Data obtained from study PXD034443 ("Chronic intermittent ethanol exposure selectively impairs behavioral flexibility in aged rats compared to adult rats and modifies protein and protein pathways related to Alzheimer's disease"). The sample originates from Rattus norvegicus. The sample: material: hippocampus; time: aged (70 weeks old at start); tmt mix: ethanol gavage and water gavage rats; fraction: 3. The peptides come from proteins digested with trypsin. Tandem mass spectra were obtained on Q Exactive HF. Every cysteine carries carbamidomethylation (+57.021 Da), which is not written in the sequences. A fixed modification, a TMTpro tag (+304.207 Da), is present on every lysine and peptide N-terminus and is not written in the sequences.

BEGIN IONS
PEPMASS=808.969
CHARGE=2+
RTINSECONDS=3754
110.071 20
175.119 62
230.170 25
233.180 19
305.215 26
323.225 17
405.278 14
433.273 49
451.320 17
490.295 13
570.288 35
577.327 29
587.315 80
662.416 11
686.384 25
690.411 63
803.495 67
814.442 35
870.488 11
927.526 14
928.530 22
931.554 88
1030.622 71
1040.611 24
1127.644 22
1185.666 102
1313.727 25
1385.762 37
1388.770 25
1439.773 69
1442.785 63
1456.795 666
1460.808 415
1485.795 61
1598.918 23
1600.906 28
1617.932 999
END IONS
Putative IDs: {"QGSLIQVPSVER": 0.99}
PTMs: only the fixed ones; Calculated mass: 1615.9218 Da; Cleavages seen: 8 of 11; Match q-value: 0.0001
Fragment matches: b6 at 931.554 | y5 at 587.315 | b7 at 1030.622 | b5 at 803.495 | b4 at 690.411 | y1 at 175.119 | b1 at 433.273 | y7 at 814.442 | y5-NH3 at 570.288 | b3 at 577.327 | cleaved tag at 305.215 | y6 at 686.384 | y9 at 1040.611 | y10 at 1127.644 | y8 at 927.526 | a1 at 405.278 | b2 at 490.295 | a4 at 662.416